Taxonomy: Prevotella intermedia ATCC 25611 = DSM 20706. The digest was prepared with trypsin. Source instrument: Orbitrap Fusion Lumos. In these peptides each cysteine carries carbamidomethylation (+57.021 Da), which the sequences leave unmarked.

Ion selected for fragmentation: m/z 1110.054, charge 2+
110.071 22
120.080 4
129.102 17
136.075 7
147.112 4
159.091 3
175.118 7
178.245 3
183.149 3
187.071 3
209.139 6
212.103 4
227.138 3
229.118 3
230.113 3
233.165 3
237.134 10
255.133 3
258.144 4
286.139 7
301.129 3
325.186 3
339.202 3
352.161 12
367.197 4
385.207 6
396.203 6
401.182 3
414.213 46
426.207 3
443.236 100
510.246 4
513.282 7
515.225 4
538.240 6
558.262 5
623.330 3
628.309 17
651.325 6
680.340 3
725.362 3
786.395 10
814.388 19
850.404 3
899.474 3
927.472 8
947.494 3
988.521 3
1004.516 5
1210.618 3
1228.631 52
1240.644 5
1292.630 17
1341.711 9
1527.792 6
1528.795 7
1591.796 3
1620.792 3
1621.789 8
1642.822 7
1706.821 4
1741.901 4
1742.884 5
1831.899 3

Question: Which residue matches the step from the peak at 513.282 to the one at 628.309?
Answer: Observed difference: 115.027. Matching residue: aspartate (D). Residue mass: 115.027.

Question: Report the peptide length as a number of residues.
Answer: 18 residues in total.

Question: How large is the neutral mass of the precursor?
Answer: From (m/z − 1.00728) × 2 we get 2218.093 Da.

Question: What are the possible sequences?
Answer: {"LYHVDWIPTM[+15.9949]YLIDPNGR": "99%"}

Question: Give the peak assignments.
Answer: 110.071 immonium H, 136.075 immonium Y, 159.091 immonium W, 175.118 y1, 209.139 HV-CO internal, 212.103 PN internal, 229.118 ID internal, 237.134 HV internal, 301.129 YH internal, 352.161 HVD internal, 396.203 b3-H2O, 401.182 VDW internal, 414.213 b3, 426.207 y4-NH3, 443.236 y4, 513.282 b4, 515.225 YHVD internal, 538.240 HVDW internal, 558.262 y5, 628.309 b5, 786.395 a6, 814.388 b6, 899.474 a7, 927.472 b7, 947.494 y8, 1228.631 y11-CH4SO, 1292.630 y11, 1341.711 y12-CH4SO, 1527.792 y13-CH4SO, 1528.795 y13-CH4SO M+1, 1591.796 y13, 1642.822 y14-CH4SO, 1706.821 y14, 1741.901 y15-CH4SO

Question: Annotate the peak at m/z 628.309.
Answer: mz=628.309; ion=b5; description=the first 5 residues (LYHVD), charge 1+

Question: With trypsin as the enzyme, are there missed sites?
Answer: No missed cleavages.

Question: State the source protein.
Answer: Cytochrome C biogenesis protein (CTM58_09490, A0A2M8TWF1), residues 136 to 153; it is shared, with other genes numbering 8.